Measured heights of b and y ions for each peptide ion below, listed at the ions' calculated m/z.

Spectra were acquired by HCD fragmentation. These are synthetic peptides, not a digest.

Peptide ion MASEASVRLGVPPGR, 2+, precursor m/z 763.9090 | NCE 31
175.1190 61 y1
203.0849 14 b2
329.1932 10 y3
426.2459 100 y4
519.3143 10 y10++
554.8329 68 y11++
582.3358 22 y6
662.8702 11 y13++
695.4199 17 y7
832.3982 16 b8
1101.5721 75 b11
1352.6991 27 b14

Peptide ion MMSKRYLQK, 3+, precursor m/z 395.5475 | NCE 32
147.1128 46 y1
263.0883 5 b2
275.1714 8 y2
350.1203 1 b3
354.2136 3 y5++
388.2554 3 y3
418.2610 10 y6++
455.7355 1 b7++
461.7771 82 y7++
527.2973 100 y8++
551.3188 6 y4
707.4199 13 y5
835.5148 8 y6
910.4637 2 b7
922.5469 18 y7

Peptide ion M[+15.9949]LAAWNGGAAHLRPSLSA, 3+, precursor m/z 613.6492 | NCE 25
177.0870 1 y2
261.1267 26 b2
332.1638 18 b3
403.2010 5 b4
440.7536 2 y8++
474.2558 4 y5
476.2722 1 y9++
511.7907 1 y10++
540.3015 1 y11++
548.7533 1 b11++
568.8122 5 y12++
589.2803 1 b5
625.8336 18 y13++
630.3569 4 y6
683.3459 1 b13++
703.3232 1 b6
718.8733 33 y14++
743.4410 4 y7
754.3918 58 y15++
789.9104 100 y16++
831.9303 1 b16++
846.4525 9 y17++
875.4463 1 b17++
880.4999 5 y8
951.5370 3 y9
959.4404 1 b10
1022.5742 1 y10
1079.5956 1 y11
1136.6171 2 y12
1250.6600 2 y13

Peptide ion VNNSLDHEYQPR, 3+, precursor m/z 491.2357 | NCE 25
214.1186 18 b2
272.1717 4 y2
328.1616 2 b3
400.2303 2 y3
415.1936 4 b4
415.2012 4 y6++
455.2067 2 b8++
472.7147 5 y7++
529.2567 8 y8++
563.2936 7 y4
572.7727 25 y9++
629.7942 81 y10++
686.8157 100 y11++
944.4221 2 y7